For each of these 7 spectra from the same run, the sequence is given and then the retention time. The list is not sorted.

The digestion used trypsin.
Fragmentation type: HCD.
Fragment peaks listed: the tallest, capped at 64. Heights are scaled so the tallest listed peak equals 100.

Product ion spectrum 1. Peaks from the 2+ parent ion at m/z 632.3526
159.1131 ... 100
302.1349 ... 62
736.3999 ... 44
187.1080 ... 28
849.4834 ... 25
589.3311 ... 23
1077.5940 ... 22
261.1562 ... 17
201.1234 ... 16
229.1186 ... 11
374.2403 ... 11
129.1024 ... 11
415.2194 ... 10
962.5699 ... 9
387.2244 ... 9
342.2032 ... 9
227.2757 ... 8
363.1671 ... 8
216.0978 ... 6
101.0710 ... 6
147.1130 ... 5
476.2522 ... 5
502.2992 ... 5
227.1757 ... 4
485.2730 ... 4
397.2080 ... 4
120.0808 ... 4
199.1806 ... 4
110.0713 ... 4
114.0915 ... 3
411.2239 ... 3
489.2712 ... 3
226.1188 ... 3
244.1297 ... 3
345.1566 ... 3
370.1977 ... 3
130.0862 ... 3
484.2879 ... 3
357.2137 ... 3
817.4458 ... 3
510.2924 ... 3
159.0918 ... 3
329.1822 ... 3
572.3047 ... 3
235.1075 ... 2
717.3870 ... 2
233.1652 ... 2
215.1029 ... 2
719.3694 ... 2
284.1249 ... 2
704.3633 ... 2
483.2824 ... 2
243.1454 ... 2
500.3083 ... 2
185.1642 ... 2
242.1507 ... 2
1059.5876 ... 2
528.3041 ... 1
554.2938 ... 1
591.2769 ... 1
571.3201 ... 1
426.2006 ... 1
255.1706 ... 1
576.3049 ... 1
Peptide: SVDLLFSQLNK (firm, 99%)
Fragment ions: 159.1131 = a2 | 302.1349 = b3 | 736.3999 = y6 | 187.1080 = b2 | 849.4834 = y7 | 589.3311 = y5 | 1077.5940 = y9 | 261.1562 = y2 | 201.1234 = internal DL-CO | 229.1186 = internal DL | 374.2403 = y3 | 129.1024 = y1-H2O | 415.2194 = b4 | 962.5699 = y8 | 387.2244 = a4 | 342.2032 = internal DLL | 363.1671 = internal FSQ | 216.0978 = internal SQ | 101.0710 = imm. Q | 147.1130 = y1 | 476.2522 = internal LFSQ | 502.2992 = y4 | 227.1757 = internal LL | 485.2730 = y4-NH3 | 397.2080 = b4-H2O | 120.0808 = imm. F | 199.1806 = internal LL-CO | 489.2712 = internal DLLF | 244.1297 = y2-NH3 | 345.1566 = internal FSQ-H2O | 130.0862 = y1-NH3 | 484.2879 = y4-H2O | 357.2137 = y3-NH3 | 510.2924 = b5-H2O | 329.1822 = internal SQL | 572.3047 = y5-NH3 | 235.1075 = internal FS | 215.1029 = internal VD | 719.3694 = y6-NH3 | 284.1249 = b3-H2O | 243.1454 = y2-H2O | 500.3083 = a5 | 242.1507 = internal QL | 1059.5876 = y9-H2O | 528.3041 = b5 | 571.3201 = y5-H2O
Eluted at 52.5 min

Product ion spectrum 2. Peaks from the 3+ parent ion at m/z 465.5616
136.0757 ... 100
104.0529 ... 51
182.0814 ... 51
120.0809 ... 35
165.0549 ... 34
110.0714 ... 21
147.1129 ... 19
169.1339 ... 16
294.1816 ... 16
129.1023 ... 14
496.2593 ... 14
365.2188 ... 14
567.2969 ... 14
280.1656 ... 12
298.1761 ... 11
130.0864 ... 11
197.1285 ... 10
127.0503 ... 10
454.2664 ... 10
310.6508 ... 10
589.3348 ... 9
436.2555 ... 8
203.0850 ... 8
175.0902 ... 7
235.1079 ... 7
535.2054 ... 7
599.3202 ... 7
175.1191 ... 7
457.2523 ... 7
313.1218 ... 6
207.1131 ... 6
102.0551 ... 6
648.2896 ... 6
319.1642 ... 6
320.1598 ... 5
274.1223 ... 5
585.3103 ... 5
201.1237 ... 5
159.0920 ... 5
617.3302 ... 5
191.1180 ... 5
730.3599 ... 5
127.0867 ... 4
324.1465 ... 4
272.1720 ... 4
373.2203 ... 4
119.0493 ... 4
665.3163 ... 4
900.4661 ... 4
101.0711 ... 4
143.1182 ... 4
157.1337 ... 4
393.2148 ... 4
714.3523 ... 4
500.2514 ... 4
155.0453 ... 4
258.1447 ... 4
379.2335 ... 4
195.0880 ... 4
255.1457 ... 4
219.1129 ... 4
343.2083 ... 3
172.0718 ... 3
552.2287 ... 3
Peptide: GNWHGLYAMAFK (firm, 99%)
Fragment ions: 136.0757 = imm. Y | 104.0529 = imm. M | 120.0809 = imm. F | 110.0714 = imm. H | 147.1129 = y1 | 294.1816 = y2 | 129.1023 = y1-H2O | 496.2593 = y4 | 365.2188 = y3 | 567.2969 = y5 | 130.0864 = y1-NH3 | 203.0850 = internal AM | 175.0902 = internal AM-CO | 235.1079 = internal YA | 535.2054 = b5-NH3 | 207.1131 = internal YA-CO | 648.2896 = b6-NH3 | 274.1223 = internal AMA | 159.0920 = imm. W | 191.1180 = internal AF-CO | 730.3599 = y6 | 324.1465 = internal WH | 665.3163 = b6 | 900.4661 = y8 | 155.0453 = b2-NH3 | 195.0880 = internal HG | 219.1129 = internal AF | 172.0718 = b2 | 552.2287 = b5
Eluted at 42.6 min

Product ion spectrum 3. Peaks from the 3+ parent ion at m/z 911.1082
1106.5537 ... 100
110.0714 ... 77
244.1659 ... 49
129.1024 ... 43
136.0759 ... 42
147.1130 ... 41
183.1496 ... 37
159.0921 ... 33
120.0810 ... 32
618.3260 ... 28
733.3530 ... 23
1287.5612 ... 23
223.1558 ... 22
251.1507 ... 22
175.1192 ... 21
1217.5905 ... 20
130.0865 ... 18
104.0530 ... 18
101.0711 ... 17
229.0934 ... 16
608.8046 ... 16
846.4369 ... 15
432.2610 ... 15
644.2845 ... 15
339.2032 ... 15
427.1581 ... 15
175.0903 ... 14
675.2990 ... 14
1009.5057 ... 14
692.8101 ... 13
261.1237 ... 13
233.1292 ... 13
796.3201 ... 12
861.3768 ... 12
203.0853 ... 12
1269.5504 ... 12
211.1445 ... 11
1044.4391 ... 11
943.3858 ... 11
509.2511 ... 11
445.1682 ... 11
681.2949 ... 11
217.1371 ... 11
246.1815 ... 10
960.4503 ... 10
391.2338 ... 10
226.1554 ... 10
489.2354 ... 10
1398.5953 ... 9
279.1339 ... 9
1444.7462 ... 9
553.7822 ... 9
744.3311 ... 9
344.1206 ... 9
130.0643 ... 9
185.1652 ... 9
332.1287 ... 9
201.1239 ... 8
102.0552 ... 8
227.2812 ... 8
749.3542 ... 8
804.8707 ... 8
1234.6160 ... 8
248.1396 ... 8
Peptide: NNDTVHDFTKDPIQPYIDGEWVK (firm, 99%)
Fragment ions: 1106.5537 = y9 | 110.0714 = imm. H | 129.1024 = y1-H2O | 136.0759 = imm. Y | 147.1130 = y1 | 183.1496 = internal PI-CO | 159.0921 = imm. W | 120.0810 = imm. F | 618.3260 = y5 | 733.3530 = y6 | 1287.5612 = b11 | 1217.5905 = y10-NH3 | 130.0865 = y1-NH3 | 101.0711 = imm. Q | 229.0934 = b2 | 608.8046 = y10-H2O++ | 846.4369 = y7 | 432.2610 = y3 | 644.2845 = b11++ | 339.2032 = internal PIQ | 427.1581 = b4-H2O | 675.2990 = internal PYIDGE | 1009.5057 = y8 | 692.8101 = b12++ | 261.1237 = internal PY | 233.1292 = internal PY-CO | 796.3201 = b7 | 1269.5504 = b11-H2O | 211.1445 = internal PI | 1044.4391 = b9 | 943.3858 = b8 | 445.1682 = b4 | 681.2949 = b6 | 246.1815 = y2 | 489.2354 = internal PYID | 1444.7462 = y12 | 553.7822 = y9++ | 344.1206 = b3 | 201.1239 = internal TV | 102.0552 = imm. E | 749.3542 = b13++ | 804.8707 = b14-NH3++ | 1234.6160 = y10
Eluted at 54.9 min

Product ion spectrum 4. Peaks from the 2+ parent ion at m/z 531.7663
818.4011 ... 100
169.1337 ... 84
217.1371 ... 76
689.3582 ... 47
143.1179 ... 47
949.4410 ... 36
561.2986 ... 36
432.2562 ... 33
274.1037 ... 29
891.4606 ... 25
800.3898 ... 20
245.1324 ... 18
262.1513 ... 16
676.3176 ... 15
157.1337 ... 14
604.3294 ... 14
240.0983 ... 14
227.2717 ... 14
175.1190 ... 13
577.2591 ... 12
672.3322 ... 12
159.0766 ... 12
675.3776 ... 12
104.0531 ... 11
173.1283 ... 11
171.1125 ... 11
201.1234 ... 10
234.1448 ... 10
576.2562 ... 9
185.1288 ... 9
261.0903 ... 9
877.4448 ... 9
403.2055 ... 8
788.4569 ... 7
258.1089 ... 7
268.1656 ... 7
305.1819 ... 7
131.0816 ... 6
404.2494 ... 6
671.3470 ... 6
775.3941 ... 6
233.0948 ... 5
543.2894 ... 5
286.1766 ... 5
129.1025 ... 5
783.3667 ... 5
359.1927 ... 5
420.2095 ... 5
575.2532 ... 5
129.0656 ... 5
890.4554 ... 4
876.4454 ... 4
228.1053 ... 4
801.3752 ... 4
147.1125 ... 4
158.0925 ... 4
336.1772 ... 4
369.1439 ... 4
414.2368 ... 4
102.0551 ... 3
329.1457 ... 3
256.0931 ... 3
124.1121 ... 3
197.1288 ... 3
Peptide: LMEQEGISR (firm, 99%)
Fragment ions: 818.4011 = y7 | 217.1371 = a2 | 689.3582 = y6 | 143.1179 = internal GI-CO | 949.4410 = y8 | 561.2986 = y5 | 432.2562 = y4 | 800.3898 = y7-H2O | 245.1324 = b2 | 262.1513 = y2 | 240.0983 = internal EQ-H2O | 175.1190 = y1 | 672.3322 = y6-NH3 | 104.0531 = imm. M | 173.1283 = internal IS-CO | 171.1125 = internal GI | 201.1234 = internal IS | 261.0903 = internal ME | 258.1089 = internal EQ | 671.3470 = y6-H2O | 233.0948 = internal ME-CO | 543.2894 = y5-H2O | 783.3667 = b7-H2O | 801.3752 = b7 | 158.0925 = y1-NH3 | 336.1772 = y6-H2O++ | 102.0551 = imm. E
Eluted at 14.9 min

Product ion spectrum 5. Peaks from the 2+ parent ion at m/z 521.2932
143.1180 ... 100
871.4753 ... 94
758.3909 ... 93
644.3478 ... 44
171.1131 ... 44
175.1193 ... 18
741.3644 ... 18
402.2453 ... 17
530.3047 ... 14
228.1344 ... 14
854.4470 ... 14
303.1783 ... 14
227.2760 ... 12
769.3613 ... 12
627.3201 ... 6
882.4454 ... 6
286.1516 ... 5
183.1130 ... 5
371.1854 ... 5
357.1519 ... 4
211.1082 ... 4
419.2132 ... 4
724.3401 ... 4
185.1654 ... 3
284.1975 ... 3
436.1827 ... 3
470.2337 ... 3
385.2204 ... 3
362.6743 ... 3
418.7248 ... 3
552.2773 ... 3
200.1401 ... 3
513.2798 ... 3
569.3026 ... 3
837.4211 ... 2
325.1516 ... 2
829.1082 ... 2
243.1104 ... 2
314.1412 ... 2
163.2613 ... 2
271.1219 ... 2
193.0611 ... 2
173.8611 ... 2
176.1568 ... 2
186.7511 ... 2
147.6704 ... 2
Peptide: AVLNNQVQR (firm, 99%)
Fragment ions: 143.1180 = a2 | 871.4753 = y7 | 758.3909 = y6 | 644.3478 = y5 | 171.1131 = b2 | 175.1193 = y1 | 741.3644 = y6-NH3 | 402.2453 = y3 | 530.3047 = y4 | 228.1344 = internal LN | 854.4470 = y7-NH3 | 303.1783 = y2 | 627.3201 = y5-NH3 | 286.1516 = y2-NH3 | 371.1854 = y6-NH3++ | 357.1519 = internal NNQ | 284.1975 = b3 | 470.2337 = internal LNNQ | 385.2204 = y3-NH3 | 200.1401 = internal LN-CO | 513.2798 = y4-NH3 | 243.1104 = internal NQ
Eluted at 9.5 min

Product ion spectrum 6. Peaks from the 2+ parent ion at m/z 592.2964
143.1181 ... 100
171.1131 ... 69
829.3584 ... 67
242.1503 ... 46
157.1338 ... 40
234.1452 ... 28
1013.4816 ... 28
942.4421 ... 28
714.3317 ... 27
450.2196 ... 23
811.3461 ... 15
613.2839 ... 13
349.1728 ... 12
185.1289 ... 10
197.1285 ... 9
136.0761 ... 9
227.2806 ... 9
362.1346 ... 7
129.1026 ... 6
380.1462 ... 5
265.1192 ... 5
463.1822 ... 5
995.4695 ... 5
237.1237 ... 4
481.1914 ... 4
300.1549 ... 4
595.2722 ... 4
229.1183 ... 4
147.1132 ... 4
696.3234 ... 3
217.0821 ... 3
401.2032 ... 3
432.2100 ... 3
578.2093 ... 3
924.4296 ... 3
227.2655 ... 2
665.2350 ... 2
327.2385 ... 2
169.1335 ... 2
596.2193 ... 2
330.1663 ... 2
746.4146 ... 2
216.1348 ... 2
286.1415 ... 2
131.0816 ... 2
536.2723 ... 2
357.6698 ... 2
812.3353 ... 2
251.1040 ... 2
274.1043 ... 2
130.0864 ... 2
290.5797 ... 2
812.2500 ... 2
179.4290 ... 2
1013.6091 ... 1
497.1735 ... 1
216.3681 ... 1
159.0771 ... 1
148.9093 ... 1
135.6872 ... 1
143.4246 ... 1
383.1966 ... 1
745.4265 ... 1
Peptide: GLAIDTYTDSK (firm, 99%)
Fragment ions: 143.1181 = a2 | 171.1131 = b2 | 829.3584 = y7 | 242.1503 = b3 | 157.1338 = internal LA-CO | 234.1452 = y2 | 1013.4816 = y9 | 942.4421 = y8 | 714.3317 = y6 | 450.2196 = y4 | 811.3461 = y7-H2O | 613.2839 = y5 | 349.1728 = y3 | 185.1289 = internal LA | 136.0761 = imm. Y | 362.1346 = internal DTY-H2O | 129.1026 = y1-H2O | 380.1462 = internal DTY | 265.1192 = internal TY | 995.4695 = y9-H2O | 237.1237 = internal TY-CO | 481.1914 = internal DTYT | 300.1549 = internal AID | 595.2722 = y5-H2O | 229.1183 = internal ID | 147.1132 = y1 | 696.3234 = y6-H2O | 217.0821 = internal DT | 401.2032 = internal AIDT | 432.2100 = y4-H2O | 924.4296 = y8-H2O | 330.1663 = internal IDT | 216.1348 = y2-H2O | 357.6698 = y6++ | 812.3353 = y7-NH3 | 130.0864 = y1-NH3
Eluted at 26.8 min

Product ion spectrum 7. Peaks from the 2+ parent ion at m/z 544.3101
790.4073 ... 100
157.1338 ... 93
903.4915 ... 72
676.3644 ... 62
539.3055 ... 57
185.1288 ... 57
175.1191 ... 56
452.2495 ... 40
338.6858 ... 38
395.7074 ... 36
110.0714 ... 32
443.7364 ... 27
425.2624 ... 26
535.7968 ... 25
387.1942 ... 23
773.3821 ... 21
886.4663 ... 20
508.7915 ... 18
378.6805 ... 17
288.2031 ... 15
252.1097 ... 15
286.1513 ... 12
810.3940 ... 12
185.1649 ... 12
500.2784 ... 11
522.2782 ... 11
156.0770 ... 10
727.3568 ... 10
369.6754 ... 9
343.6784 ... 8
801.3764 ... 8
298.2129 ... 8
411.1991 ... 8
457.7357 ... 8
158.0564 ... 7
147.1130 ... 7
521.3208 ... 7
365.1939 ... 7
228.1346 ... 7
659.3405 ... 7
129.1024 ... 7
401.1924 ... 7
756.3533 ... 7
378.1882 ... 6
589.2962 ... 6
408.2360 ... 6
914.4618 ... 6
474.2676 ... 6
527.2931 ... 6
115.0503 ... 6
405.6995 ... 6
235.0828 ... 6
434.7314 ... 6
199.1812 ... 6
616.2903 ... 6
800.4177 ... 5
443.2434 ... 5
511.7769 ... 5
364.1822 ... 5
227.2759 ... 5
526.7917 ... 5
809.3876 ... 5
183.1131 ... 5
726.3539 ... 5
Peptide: ALLNHNHLR (firm, 99%)
Fragment ions: 790.4073 = y6 | 157.1338 = a2 | 903.4915 = y7 | 676.3644 = y5 | 539.3055 = y4 | 185.1288 = b2 | 175.1191 = y1 | 452.2495 = y7++ | 338.6858 = y5++ | 395.7074 = y6++ | 110.0714 = imm. H | 443.7364 = y7-NH3++ | 425.2624 = y3 | 535.7968 = parent-NH3++ | 387.1942 = y6-NH3++ | 773.3821 = y6-NH3 | 886.4663 = y7-NH3 | 508.7915 = y8++ | 288.2031 = y2 | 252.1097 = internal NH | 500.2784 = y8-NH3++ | 522.2782 = y4-NH3 | 298.2129 = b3 | 365.1939 = internal LNH | 228.1346 = internal LN | 659.3405 = y5-NH3 | 408.2360 = y3-NH3 | 800.4177 = b7
Eluted at 8.3 min